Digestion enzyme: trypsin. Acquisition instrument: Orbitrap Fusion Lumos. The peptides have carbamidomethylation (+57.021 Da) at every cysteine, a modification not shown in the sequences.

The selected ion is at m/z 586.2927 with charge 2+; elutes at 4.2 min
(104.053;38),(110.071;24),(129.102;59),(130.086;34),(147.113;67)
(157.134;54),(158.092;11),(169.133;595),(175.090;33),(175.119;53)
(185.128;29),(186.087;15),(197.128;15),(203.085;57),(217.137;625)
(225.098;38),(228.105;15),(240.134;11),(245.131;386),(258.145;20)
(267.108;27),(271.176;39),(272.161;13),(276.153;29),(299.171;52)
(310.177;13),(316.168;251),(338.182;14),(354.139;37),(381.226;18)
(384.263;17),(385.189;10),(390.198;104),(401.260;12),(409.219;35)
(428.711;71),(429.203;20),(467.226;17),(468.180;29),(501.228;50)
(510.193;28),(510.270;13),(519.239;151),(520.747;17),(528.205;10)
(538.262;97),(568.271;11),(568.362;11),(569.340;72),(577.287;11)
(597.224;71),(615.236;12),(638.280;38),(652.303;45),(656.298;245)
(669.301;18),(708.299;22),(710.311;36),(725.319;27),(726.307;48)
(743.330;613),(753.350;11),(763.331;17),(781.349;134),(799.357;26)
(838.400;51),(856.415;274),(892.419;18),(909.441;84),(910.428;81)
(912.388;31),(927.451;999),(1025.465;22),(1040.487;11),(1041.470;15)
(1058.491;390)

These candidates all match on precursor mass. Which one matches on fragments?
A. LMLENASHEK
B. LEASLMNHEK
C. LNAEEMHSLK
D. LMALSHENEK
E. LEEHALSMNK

D - LMALSHENEK. The b and y ion matches total 6 for A, 4 for B, 5 for C, 13 for D and 3 for E.

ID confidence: 99%
Annotated peaks: 104.053: immonium M | 110.071: immonium H | 129.102: y1-18 | 130.086: y1-17 | 147.113: y1 | 157.134: int. AL-28 | 175.090: int. MA-28 | 185.128: int. AL | 203.085: int. MA | 217.137: a2 | 225.098: int. SH | 245.131: b2 | 258.145: y2-18 | 267.108: int. HE | 272.161: int. ALS | 276.153: y2 | 316.168: b3 | 338.182: int. LSH | 354.139: int. SHE | 390.198: y3 | 409.219: int. ALSH | 428.711: y7^2 | 467.226: int. LSHE | 468.180: int. SHEN | 501.228: y4-18 | 510.193: int. HENE | 519.239: y4 | 520.747: y9-18^2 | 577.287: p-18^2 | 656.298: y5 | 725.319: y6-18 | 726.307: y6-17 | 743.330: y6 | 838.400: y7-18 | 856.415: y7 | 909.441: y8-18 | 910.428: y8-17 | 927.451: y8 | 1025.465: b9 | 1040.487: y9-18 | 1041.470: y9-17 | 1058.491: y9